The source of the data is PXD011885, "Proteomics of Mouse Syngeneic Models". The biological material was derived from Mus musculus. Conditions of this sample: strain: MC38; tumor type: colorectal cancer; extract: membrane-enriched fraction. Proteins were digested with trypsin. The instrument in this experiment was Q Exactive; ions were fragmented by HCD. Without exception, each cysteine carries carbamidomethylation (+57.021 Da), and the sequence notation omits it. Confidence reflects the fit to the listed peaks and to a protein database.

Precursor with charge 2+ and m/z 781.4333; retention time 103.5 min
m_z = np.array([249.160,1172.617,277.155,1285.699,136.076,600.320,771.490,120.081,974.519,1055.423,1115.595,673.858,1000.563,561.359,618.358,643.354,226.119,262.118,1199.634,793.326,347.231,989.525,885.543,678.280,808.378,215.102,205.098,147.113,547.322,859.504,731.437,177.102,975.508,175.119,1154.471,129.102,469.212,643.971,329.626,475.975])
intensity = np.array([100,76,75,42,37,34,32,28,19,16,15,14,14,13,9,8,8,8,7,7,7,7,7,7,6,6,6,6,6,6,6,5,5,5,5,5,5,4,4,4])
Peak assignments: {"y1": 147.113, "y3": 347.231, "y5": 561.359, "y7": 771.490, "y8": 885.543, "y9": 1000.563, "y10": 1115.595, "y11": 1172.617, "y12": 1285.699, "y12++": 643.354, "b2": 277.155, "y1-H2O": 129.102, "a2": 249.160, "imm(Y)": 136.076}
Possible sequences:
1) IYIGDDNPLTLTVK: 90%
Formula: C71H116N16O23
Calculated mass: 1560.8399 Da
Share of listed intensity explained: 65%
Cleavages seen: 9 of 13
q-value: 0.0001
Neutral mass: 1560.852 Da